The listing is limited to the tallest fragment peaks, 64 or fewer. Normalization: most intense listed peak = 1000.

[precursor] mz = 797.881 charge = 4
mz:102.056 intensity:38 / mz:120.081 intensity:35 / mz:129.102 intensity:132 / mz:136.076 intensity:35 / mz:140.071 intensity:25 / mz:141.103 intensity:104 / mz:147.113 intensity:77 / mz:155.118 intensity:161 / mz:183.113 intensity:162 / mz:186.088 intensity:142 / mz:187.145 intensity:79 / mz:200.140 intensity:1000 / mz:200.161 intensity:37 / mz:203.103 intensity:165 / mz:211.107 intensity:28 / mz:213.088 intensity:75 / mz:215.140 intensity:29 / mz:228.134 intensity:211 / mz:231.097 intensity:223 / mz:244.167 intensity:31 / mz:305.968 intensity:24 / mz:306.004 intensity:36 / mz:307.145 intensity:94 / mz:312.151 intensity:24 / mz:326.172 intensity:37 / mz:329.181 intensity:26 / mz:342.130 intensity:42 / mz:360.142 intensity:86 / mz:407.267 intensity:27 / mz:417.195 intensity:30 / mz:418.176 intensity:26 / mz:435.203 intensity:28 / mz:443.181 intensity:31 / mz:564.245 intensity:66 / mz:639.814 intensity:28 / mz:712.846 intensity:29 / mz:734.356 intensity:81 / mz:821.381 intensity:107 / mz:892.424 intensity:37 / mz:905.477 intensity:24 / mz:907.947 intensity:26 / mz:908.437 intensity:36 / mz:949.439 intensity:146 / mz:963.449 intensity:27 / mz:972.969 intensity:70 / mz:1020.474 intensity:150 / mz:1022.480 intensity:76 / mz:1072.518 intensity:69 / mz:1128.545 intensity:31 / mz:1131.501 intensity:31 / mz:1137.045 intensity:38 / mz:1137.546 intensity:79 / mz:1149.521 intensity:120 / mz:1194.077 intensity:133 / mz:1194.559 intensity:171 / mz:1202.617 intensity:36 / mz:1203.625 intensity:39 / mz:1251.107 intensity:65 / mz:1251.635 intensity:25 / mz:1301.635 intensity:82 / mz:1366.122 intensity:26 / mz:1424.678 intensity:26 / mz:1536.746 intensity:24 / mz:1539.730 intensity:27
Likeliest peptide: NITEETLN[Deamidated]ETVEFKDFKEAGASGIEQC[Carbamidomethyl]K
Probability correct: 0.85
Also possible: none of these, 0.15
Modified residues: deamidation on N8 and carbamidomethylation on C27; Molecular formula: C136H214N34O52S; Monoisotopic mass: 3187.4867 Da; Bond coverage: 21 of 27; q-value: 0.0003; Protein: Spore coat protein CotB (cotB, Q18C29); Residues: 247-274; Organism: Clostridioides difficile; Neutral mass: 3187.495 Da; Residues whose order the peaks leave open: N1-I2, T10-E12, F13-K14, F16-K17, G23-I24
Ion assignments:
| m/z | ion |
|---|---|
| 102.056 | E immonium |
| 120.081 | F immonium |
| 129.102 | y1-H2O |
| 147.113 | y1 |
| 187.145 | int IT-CO |
| 200.140 | a2 |
| 203.103 | int TE-CO |
| 211.107 | b2-NH3 |
| 213.088 | int TE-H2O |
| 215.140 | int IT |
| 228.134 | b2 |
| 231.097 | int TE |
| 307.145 | y2 |
| 312.151 | b3-NH3 |
| 329.181 | b3 |
| 342.130 | int TEE-H2O |
| 360.142 | int TEE |
| 417.195 | y3-H2O |
| 418.176 | y3-NH3 |
| 435.203 | y3 |
| 564.245 | y4 |
| 712.846 | y13^2+ |
| 734.356 | y6 |
| 821.381 | y7 |
| 892.424 | y8 |
| 907.947 | y16^2+ |
| 949.439 | y9 |
| 963.449 | y17-H2O^2+ |
| 1020.474 | y10 |
| 1072.518 | y19^2+ |
| 1128.545 | y20-NH3^2+ |
| 1131.501 | y11-H2O |
| 1137.045 | y20^2+ |
| 1137.546 | y20^2+ M+1 |
| 1149.521 | y11 |
| 1194.559 | y21^2+ |
| 1251.107 | y22^2+ |
| 1301.635 | y23^2+ |
| 1366.122 | y24^2+ |
| 1424.678 | y13 |
| 1539.730 | y14 |

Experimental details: This one is from Clostridioides difficile 630. The sample: strain: 630; material: spores; extract: total spore proteins, urea 8 M. Enzyme: trypsin. Data were collected with HCD fragmentation on Q Exactive HF.